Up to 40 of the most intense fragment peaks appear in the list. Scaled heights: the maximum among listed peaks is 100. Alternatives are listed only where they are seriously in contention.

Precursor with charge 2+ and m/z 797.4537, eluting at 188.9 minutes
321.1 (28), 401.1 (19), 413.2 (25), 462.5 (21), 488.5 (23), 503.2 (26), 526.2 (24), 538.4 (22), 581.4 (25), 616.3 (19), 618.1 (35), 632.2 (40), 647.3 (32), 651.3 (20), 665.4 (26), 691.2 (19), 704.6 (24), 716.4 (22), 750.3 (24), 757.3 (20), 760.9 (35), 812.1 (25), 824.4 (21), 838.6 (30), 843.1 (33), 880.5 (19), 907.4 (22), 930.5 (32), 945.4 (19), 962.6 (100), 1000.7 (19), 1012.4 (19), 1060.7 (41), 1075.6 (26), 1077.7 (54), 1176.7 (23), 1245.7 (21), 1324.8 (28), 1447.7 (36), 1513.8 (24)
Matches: {"TAVFVFALLEQVEK": 0.90}
Modified residues: none | Precursor mass error: +7.2 ppm | Bond coverage: 4 of 13 | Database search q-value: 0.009
Marked peaks: 962.6 -> b9; 632.2 -> y5; 1447.7 -> b13; 647.3 -> b6-H2O; 503.2 -> y4; 665.4 -> b6; 401.1 -> b4-H2O

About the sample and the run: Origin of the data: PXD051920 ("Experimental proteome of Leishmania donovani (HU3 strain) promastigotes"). Species sampled: Leishmania donovani. Experimental condition: strain: HU3; material: promastigote cells; time: mid-logarithmic growth phase; medium: RPMI with 10% fetal bovine serum and hemin. Digestion of the proteins employed trypsin. Note that the instrument was LTQ Orbitrap Velos. Expect fragment mass errors of up to 0.5 m/z.